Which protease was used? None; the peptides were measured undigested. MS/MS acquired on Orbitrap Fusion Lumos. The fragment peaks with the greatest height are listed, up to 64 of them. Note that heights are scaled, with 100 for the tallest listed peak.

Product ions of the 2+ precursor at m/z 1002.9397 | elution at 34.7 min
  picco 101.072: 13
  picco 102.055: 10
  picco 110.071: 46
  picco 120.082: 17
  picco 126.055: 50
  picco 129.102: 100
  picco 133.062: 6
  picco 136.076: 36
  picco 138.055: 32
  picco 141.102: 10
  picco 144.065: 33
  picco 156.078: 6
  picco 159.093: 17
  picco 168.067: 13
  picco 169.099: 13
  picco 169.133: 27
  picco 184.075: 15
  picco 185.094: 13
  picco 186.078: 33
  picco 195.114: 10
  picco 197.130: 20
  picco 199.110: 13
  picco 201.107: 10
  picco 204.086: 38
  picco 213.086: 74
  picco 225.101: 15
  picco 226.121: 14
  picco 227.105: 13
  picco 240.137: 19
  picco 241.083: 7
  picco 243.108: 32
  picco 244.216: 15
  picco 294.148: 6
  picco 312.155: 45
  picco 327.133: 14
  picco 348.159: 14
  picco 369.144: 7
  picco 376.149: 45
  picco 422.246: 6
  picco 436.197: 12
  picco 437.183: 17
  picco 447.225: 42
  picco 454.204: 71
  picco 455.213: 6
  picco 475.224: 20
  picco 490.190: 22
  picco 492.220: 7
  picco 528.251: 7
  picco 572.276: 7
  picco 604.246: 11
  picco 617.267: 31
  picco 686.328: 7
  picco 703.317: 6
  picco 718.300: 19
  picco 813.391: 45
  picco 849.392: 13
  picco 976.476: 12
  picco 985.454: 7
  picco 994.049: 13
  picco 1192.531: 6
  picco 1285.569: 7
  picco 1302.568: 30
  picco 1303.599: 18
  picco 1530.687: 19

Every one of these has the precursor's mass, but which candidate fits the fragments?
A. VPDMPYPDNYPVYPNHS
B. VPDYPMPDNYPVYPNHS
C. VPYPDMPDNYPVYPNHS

Candidate B. A count of matched b and y ions gives 8 for A, 11 for B and 8 for C.

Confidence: 99%
Annotation:
- 243.108: y2
- 454.204: y4
- 617.267: y5
- 813.391: y7
- 1302.568: y11
- 1530.687: y13
- 197.130: b2
- 312.155: b3
- 475.224: b4
- 572.276: b5
- 703.317: b6
- 225.101: y2-H2O
- 436.197: y4-H2O
- 437.183: y4-NH3
- 1285.569: y11-NH3
- 294.148: b3-H2O
- 169.133: a2
- 447.225: a4
- 327.133: internal PDN
- 376.149: internal PDY
- 604.246: internal PDYPM
- 110.071: imm H
- 136.076: imm Y